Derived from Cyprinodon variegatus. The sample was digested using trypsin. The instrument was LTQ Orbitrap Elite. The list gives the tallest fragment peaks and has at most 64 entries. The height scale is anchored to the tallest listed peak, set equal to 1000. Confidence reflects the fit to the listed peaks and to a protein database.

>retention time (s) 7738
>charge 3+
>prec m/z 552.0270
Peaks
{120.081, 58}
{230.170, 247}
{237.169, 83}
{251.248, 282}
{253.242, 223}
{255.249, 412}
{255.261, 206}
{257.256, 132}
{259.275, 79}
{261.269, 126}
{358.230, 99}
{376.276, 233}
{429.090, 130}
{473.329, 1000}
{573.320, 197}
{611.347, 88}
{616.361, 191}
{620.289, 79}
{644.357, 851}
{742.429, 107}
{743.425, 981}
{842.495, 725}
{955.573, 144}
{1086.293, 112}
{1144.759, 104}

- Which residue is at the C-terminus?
  K, that is, lysine.

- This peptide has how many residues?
  12 residues long.

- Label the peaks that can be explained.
  376.276 y1, 473.329 y2, 237.169 y2^2+, 358.230 b1, 573.320 b4, 644.357 b5, 743.425 b6, 842.495 b7, 955.573 b8, 616.361 a5, 230.170 cleaved tag

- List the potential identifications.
  - [TMT6plex]-QSAGAVVIILPK[TMT6plex]: firm

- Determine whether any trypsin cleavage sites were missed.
  No.

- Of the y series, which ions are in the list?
  y1 and y2.

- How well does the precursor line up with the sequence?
  That is an error of -0.2 ppm, since the calculated m/z is 552.0271.

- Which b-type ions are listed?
  b1, b4, b5, b6, b7 and b8.